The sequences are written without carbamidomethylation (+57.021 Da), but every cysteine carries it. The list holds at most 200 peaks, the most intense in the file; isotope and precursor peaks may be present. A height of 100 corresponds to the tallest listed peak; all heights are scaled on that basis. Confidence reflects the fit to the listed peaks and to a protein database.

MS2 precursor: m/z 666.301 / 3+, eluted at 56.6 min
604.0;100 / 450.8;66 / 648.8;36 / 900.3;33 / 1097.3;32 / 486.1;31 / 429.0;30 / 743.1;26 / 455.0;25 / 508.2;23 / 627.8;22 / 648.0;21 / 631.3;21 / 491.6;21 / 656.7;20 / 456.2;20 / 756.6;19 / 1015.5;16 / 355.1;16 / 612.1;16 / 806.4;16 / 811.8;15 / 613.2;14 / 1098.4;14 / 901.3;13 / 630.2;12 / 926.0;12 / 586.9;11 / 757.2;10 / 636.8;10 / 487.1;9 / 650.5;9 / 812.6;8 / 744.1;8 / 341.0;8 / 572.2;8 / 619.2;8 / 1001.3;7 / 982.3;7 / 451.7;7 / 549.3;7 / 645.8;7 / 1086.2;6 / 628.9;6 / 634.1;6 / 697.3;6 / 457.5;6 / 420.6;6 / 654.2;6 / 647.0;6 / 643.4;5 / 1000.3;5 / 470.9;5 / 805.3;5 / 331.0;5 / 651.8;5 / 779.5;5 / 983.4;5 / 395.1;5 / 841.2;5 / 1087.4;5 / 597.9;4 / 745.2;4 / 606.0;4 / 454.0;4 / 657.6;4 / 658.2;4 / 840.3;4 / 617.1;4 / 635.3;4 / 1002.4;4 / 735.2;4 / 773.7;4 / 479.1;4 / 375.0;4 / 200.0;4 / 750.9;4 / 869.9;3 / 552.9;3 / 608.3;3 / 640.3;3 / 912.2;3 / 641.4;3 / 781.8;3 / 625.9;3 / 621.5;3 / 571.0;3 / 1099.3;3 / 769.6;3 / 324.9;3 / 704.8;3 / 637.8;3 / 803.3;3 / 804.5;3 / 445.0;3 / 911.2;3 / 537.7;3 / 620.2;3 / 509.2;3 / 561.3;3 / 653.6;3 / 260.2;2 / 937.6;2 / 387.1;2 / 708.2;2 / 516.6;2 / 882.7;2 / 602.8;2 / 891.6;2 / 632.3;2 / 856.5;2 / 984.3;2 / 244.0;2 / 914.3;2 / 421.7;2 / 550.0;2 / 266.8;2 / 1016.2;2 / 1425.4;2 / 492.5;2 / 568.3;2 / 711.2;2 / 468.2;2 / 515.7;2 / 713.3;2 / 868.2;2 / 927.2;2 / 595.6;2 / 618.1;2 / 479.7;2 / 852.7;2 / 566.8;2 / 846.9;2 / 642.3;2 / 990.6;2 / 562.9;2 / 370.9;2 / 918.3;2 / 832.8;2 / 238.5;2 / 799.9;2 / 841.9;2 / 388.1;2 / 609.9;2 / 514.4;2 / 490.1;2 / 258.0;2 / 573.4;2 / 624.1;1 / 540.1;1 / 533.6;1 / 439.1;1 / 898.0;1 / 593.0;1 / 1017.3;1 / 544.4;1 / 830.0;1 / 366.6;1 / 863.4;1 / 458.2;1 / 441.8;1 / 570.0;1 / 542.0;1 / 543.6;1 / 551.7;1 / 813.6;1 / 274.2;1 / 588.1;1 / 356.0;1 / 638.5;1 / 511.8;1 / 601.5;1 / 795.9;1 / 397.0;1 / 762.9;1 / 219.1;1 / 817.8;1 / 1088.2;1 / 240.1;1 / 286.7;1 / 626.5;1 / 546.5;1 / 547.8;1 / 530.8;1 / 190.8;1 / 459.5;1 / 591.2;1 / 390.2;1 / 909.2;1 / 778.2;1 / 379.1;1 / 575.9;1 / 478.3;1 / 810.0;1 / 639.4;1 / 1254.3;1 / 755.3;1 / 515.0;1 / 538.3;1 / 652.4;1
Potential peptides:
1) PECVPCPAADPCAPSAGIK (confidence 0.99)
Mods: only the fixed ones
Chemical formula: C83H133N23O28S3
Monoisotopic mass: 1995.8853 Da
Intensity explained: 33%
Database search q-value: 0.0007
Protein: Stabilizer of axonemal microtubules 1 (PIBRA_LOCUS6462, A0A9P0TI85)
Position in protein: 2-20
Peak labels: 450.8 (y(9)²⁺), 900.3 (y(9)), 1097.3 (b(10)), 486.1 (b(4)), 743.1 (b(6)), 508.2 (y(10)²⁺), 627.8 (y(13)²⁺), 491.6 (b(9)²⁺), 456.2 (b(8)²⁺), 756.6 (y(15)²⁺), 1015.5 (y(10)), 1098.4 (b(10)+i), 901.3 (y(9)+i), 926.0 (b(18)²⁺), 487.1 (b(4)+i), 744.1 (b(6)+i), 572.2 (y(6)), 982.3 (b(9)), 983.4 (b(9)+i), 840.3 (b(7)), 803.3 (y(8)), 911.2 (b(8)), 260.2 (y(2)), 387.1 (b(3)), 573.4 (y(6)+i)

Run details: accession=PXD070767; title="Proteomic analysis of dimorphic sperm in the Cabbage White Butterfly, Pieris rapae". Sample species: Pieris rapae rapae. Conditions of this sample: health: wild-caught adult male. Protease used: trypsin. Recorded with CID fragmentation (instrument: Orbitrap Fusion Lumos). The fragment scans are low resolution (about ±0.5 m/z).